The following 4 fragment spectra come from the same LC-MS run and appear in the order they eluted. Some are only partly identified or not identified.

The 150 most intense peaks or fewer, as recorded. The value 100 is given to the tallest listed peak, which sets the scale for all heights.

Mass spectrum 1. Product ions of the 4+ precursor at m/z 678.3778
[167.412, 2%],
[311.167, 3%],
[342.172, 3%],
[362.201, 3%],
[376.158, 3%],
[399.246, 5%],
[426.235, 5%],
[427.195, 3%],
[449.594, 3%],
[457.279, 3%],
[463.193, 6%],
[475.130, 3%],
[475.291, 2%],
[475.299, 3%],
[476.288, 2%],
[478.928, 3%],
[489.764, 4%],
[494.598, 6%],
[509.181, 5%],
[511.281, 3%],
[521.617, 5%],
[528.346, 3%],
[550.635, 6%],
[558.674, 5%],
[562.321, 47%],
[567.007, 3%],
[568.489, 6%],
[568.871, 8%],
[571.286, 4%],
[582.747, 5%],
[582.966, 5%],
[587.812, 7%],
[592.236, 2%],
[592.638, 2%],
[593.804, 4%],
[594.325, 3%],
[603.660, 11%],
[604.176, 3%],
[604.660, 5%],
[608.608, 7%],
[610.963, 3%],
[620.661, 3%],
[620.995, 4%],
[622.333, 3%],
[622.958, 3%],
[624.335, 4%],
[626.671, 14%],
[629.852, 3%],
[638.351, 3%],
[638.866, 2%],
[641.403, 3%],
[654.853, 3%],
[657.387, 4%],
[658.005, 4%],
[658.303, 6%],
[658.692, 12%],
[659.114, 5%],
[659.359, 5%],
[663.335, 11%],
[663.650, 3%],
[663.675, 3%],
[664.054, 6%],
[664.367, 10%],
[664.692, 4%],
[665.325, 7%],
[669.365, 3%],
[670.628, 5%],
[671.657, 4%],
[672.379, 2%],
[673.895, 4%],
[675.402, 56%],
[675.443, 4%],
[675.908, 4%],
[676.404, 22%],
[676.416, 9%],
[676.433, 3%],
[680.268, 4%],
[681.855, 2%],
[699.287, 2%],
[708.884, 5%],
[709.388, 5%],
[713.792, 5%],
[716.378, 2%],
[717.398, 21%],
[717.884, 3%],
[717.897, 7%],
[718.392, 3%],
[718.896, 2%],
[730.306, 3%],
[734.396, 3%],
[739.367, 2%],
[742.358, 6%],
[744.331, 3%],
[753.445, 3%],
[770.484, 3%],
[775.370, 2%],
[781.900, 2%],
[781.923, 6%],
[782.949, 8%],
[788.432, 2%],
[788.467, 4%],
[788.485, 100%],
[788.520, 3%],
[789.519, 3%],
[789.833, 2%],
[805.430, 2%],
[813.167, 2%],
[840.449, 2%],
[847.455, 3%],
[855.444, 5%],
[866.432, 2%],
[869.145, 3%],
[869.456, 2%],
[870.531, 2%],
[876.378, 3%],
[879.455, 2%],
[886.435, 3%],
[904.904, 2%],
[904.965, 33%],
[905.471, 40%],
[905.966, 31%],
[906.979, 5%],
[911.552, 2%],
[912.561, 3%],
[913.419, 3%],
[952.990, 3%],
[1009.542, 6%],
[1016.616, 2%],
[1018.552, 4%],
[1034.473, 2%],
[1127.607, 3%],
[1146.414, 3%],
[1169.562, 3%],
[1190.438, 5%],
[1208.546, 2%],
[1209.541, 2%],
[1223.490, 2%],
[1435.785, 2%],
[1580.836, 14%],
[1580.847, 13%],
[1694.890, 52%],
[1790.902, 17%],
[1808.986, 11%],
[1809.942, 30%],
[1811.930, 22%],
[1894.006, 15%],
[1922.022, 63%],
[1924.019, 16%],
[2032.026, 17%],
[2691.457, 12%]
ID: VKVEAIGEAHIQASFNNIIISLTNK at M+1
Conf.: 70%
Alternative assignments: VKVEAIGEAHIQASFN[Deamidated]NIIISLTNK (10%); VKVEAIGEAHIQASFNN[Deamidated]IIISLTNK (5%); something else (15%)
Protein match: Small ribosomal subunit protein uS11 (rpsK, A0A3M7LEJ6) | Residues: 13-37 | Observed mass: 2709.482 Da (M+1 peak)
Assigned peaks (first sequence): 788.485 = y7; 1922.022 = b18; 675.402 = y6; 1694.890 = b16; 562.321 = y5; 905.471 = b17++ isotope; 904.965 = b17++; 905.966 = b17++ 2nd isotope; 676.404 = y6 isotope; 717.398 = b14++; 1790.902 = b17-H2O; 1580.847 = b15; 603.660 = b17+++; 717.897 = b14++ isotope; 781.923 = y14++; 463.193 = internal SFNN; 1009.542 = b19-NH3++; 708.884 = b14-NH3++; 709.388 = b14-NH3++ isotope; 657.387 = y6-H2O; 718.392 = b14++ 2nd isotope; 629.852 = b12-NH3++; 638.351 = b12++; 952.990 = b18-NH3++; 457.279 = y4-H2O; 362.201 = y3; 449.594 = b13+++; 1127.607 = y21++; 770.484 = y7-H2O; 718.896 = b14++ 3rd isotope; 475.291 = y4; 638.866 = y11++

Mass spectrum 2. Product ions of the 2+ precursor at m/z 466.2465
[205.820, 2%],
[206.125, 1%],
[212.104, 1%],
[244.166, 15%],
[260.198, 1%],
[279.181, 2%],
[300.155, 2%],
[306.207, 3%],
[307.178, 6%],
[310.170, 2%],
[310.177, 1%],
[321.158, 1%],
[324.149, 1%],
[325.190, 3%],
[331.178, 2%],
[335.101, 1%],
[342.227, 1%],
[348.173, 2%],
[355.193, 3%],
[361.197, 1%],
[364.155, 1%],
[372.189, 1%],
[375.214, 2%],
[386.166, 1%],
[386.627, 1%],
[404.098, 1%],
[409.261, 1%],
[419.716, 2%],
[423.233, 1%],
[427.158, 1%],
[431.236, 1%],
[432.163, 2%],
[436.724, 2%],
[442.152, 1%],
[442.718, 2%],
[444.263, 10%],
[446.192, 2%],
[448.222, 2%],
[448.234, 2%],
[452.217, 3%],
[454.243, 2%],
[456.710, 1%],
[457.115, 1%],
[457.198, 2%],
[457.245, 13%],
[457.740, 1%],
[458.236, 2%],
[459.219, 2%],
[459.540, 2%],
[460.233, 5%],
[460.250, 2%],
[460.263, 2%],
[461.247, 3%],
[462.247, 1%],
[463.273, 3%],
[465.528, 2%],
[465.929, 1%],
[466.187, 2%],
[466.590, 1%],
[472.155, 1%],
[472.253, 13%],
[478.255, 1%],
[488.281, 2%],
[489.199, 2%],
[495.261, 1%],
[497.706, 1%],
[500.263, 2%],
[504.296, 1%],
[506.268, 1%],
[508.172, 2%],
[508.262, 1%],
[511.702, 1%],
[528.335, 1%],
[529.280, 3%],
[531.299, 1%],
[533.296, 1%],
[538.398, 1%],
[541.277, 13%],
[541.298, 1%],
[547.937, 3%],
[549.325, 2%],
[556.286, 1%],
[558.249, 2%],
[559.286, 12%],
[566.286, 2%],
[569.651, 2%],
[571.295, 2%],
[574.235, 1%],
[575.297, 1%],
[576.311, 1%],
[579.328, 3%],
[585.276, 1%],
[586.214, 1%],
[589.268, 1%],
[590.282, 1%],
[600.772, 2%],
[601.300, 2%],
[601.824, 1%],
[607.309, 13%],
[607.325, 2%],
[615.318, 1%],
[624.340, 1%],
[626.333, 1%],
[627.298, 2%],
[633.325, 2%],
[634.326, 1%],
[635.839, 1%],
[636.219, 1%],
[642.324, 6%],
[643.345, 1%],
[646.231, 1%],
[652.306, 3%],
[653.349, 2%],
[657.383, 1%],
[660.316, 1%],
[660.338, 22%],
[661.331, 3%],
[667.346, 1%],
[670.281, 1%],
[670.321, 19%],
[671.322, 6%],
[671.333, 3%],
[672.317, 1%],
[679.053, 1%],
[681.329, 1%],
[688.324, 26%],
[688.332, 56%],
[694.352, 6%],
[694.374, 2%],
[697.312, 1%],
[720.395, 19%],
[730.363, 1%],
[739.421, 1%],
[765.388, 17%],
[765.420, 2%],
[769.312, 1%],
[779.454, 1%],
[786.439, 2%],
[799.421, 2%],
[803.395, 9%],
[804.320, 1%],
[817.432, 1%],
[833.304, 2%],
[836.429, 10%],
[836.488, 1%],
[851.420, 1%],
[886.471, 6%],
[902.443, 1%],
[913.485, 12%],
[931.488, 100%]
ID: QT[Dehydrated]LFSEPK
Conf.: 90%
Molecular formula: C43H66N10O13 | Monoisotopic mass: 930.4811 Da | Bonds covered: 5 of 7 | Observed mass: 930.478 Da
Assigned peaks: 931.488 = parent; 688.332 = b6; 660.338 = a6; 720.395 = y6; 670.321 = b6-H2O; 244.166 = y2; 541.277 = b5-H2O; 457.245 = parent-H2O++; 472.253 = b4; 607.309 = y5; 559.286 = b5; 444.263 = a4; 671.322 = b6-H2O isotope; 307.178 = b3-H2O; 355.193 = y3-H2O; 325.190 = b3; 454.243 = b4-H2O; 212.104 = b2; 457.740 = parent-NH3++; 590.282 = y5-NH3

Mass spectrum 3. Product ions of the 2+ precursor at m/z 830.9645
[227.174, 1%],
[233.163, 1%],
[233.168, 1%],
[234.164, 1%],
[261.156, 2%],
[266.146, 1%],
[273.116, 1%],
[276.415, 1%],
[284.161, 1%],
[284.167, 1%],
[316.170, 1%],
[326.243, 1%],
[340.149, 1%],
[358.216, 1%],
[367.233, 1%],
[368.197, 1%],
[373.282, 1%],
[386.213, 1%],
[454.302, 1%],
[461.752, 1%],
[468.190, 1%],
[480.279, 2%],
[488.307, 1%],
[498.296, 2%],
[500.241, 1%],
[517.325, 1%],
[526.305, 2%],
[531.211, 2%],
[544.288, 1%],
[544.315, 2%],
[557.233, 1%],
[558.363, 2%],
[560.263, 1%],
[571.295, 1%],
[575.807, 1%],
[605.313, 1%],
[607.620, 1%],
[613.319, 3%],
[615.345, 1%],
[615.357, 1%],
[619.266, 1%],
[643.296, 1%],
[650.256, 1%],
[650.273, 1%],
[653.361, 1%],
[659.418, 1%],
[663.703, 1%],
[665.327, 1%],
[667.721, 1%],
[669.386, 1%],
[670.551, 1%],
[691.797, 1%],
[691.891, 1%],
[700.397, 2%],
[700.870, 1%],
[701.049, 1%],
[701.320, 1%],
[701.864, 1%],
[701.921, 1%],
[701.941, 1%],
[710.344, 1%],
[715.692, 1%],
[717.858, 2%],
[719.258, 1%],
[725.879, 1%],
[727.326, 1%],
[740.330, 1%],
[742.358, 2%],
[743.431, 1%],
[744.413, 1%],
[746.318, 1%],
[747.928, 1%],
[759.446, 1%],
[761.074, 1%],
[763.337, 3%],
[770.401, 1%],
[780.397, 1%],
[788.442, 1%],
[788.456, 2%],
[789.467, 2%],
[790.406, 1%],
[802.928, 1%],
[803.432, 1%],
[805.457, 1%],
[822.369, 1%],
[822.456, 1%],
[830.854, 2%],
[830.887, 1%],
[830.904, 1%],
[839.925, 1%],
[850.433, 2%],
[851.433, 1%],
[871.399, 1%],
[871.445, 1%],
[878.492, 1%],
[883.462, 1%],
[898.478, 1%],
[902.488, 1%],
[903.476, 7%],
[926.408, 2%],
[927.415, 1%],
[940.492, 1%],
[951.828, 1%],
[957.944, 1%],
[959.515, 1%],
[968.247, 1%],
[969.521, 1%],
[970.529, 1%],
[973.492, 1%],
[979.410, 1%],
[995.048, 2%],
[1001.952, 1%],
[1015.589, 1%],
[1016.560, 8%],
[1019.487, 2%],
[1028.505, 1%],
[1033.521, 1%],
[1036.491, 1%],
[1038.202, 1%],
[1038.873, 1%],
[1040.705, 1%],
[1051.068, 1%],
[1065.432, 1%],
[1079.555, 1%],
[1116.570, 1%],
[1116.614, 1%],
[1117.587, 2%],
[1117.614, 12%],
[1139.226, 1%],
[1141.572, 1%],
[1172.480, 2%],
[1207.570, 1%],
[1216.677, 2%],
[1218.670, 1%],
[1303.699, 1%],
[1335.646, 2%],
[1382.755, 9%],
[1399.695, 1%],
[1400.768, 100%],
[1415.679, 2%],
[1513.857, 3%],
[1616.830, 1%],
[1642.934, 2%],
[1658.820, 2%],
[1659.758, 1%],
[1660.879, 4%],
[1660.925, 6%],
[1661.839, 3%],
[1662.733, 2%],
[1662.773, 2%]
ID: FLPSVTLDQ[Deamidated]TNAIIK
Conf.: 98%
Molecular formula: C76H125N17O24 | Monoisotopic mass: 1659.9083 Da | Bonds covered: 11 of 14 | Observed mass: 1659.914 Da
Assigned peaks: 1400.768 = y13; 1117.614 = y10; 1382.755 = y13-H2O; 1016.560 = y9; 903.476 = y8; 1660.925 = parent; 613.319 = internal PSVTLD; 1513.857 = y14; 544.315 = b5; 498.296 = internal PSVTL; 788.456 = y7; 261.156 = b2; 558.363 = y5; 526.305 = b5-H2O; 1216.677 = y11; 373.282 = y3; 659.418 = y6; 1303.699 = y12; 233.163 = a2; 386.213 = y7-NH3++; 358.216 = b3; 227.174 = internal II; 284.161 = internal PSV; 822.456 = parent-NH3++; 691.891 = y13-H2O++

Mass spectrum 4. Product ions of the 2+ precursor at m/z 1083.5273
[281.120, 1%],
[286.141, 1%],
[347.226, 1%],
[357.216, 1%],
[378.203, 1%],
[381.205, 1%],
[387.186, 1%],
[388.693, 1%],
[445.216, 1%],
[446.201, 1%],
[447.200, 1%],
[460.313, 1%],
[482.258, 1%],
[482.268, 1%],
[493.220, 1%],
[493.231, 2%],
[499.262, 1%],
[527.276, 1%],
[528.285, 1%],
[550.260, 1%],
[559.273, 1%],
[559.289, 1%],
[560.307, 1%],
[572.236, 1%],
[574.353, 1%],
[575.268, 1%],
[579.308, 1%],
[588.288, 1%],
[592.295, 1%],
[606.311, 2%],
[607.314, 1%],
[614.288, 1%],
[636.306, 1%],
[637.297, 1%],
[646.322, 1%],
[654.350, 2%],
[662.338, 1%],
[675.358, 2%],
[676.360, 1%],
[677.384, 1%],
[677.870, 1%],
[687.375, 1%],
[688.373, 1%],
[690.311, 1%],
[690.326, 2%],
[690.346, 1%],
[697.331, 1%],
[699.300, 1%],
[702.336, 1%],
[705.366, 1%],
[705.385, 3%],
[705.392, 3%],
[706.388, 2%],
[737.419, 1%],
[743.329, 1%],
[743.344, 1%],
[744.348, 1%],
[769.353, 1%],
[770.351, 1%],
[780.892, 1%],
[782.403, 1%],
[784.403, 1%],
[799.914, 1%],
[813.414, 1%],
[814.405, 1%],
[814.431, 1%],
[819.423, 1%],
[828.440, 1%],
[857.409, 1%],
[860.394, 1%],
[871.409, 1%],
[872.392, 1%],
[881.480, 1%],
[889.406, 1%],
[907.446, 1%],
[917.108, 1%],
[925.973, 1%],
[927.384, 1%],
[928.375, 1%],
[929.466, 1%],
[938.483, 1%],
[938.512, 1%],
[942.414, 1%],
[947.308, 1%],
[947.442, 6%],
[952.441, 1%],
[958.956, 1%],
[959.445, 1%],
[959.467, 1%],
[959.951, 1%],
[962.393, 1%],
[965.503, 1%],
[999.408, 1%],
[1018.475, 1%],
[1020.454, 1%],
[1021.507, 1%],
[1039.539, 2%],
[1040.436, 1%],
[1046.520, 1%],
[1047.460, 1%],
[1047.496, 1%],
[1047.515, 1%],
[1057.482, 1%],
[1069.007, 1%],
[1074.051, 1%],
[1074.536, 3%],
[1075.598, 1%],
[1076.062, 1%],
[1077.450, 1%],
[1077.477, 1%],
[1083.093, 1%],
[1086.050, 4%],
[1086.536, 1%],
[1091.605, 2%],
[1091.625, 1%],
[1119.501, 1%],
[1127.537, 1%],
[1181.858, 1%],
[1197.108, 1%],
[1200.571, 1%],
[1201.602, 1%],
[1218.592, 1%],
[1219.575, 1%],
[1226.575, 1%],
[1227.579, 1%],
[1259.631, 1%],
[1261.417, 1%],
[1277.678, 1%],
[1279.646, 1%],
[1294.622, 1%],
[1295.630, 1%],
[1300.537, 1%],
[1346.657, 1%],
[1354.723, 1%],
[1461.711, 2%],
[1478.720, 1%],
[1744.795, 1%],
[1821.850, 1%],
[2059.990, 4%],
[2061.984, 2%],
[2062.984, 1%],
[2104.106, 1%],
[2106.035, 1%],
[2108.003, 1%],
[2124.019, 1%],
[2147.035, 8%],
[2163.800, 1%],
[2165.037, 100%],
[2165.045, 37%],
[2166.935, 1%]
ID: IYTDLVN[Deamidated]SGYTGVQATYTAK
Conf.: 75%
Alternative assignments: something else (25%)
Observed mass: 2165.040 Da
Assigned peaks: 947.442 = b9-NH3; 1074.536 = parent-H2O++; 705.385 = b6; 606.311 = b5; 493.231 = b4; 1039.539 = y10; 706.388 = b6 isotope; 1461.711 = y14; 654.350 = y6; 607.314 = b5 isotope; 782.403 = y7; 1259.631 = y12; 378.203 = b3; 482.258 = y4; 780.892 = y15++; 938.512 = y9; 687.375 = b6-H2O; 881.480 = y8; 1018.475 = y19-NH3++; 1127.537 = b10; 907.446 = b8; 1346.657 = y13; 688.373 = b6-H2O isotope

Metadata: This sample is of Chryseobacterium nematophagum origin. Sample conditions: material: culture supernatant (secreted proteins); time: overnight culture; extract: TCA precipitation. enzyme=trypsin. Spectra from timsTOF HT.